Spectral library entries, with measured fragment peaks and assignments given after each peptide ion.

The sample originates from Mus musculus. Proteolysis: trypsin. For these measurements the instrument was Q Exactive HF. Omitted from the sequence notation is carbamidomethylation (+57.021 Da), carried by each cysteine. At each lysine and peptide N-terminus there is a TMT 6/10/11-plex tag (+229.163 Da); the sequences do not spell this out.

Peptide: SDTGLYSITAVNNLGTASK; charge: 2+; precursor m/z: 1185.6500
136.076 6 imm. Y
173.150 6
175.119 27
176.160 5
186.153 7
188.160 10
230.171 100 intact tag
284.088 31
285.156 5 internal AVN
287.135 6
289.208 10 a1
317.203 19 b1
355.161 7
376.276 31 y1
383.156 27
398.167 6
401.178 5
432.230 53 b2
463.308 31 y2
475.226 7
480.266 6
496.240 5
497.240 6
533.278 14 b3
534.346 21 y3
572.286 5 b4-H2O
580.280 5
581.314 8
590.299 40 b4
609.309 28
635.394 14 y4
675.389 35 y5-NH3
692.416 33 y5
703.384 50 b5
722.394 14
762.429 8
805.500 13 y6
838.453 14 a6
866.447 38 b6
919.544 10 y7
925.485 9 a7
934.472 8
935.470 26 b7-H2O
953.480 38 b7
1010.533 13
1033.586 16 y8
1038.568 6 a8
1048.553 11 b8-H2O
1066.564 13 b8
1070.571 6
1086.591 15
1087.595 32
1123.585 6
1132.657 8 y9
1141.571 6
1149.600 8 b9-H2O
1167.605 15 b9
1203.690 7 y10
1220.639 8 b10-H2O
1238.646 10 b10
1298.672 9
1304.738 8 y11
1337.723 6 b11
1534.882 12
Match confidence: 99%

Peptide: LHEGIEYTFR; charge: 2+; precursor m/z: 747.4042
102.056 5 imm. E
110.072 42 imm. H
112.088 6 imm. R-NH3
116.071 5
120.081 17 imm. F
136.076 13 imm. Y
143.118 4 internal GI-CO
158.093 12 y1-NH3
158.137 4
171.114 4 internal GI
173.150 6
175.119 30 y1
176.160 7
186.153 6
188.160 7
190.098 8
221.129 9 internal TF-CO
229.167 5
230.171 100 intact tag
239.114 7 internal HE-CO
249.099 6 internal HE-H2O
249.124 4 internal TF
265.119 5 internal YT
267.109 16 internal HE
300.156 6 internal EGI
302.587 4
305.162 11 y2-NH3
305.182 4
306.121 7 internal HEG-H2O
307.167 5
315.260 30 a1
322.188 9 y2
324.131 6 internal HEG
333.693 25
343.255 32 b1
376.237 14
376.278 5
390.236 5 b5²⁺
409.220 9
437.214 10 internal HEGI
452.320 9 a2
454.756 11 b6²⁺
480.314 20 b2
566.259 8
581.364 4 a3
586.300 21 y4
609.357 11 b3
666.379 22 b4
701.328 4
715.345 5 y5
751.468 8 a5
779.464 9 b5
885.449 28 y7
908.509 10 b6
996.480 4 y8-H2O
1014.494 15 y8
1151.552 15 y9
1264.637 4
1318.648 5
1321.662 4
1335.673 7
1336.672 18
1338.685 11
1340.671 5
Match confidence: 99%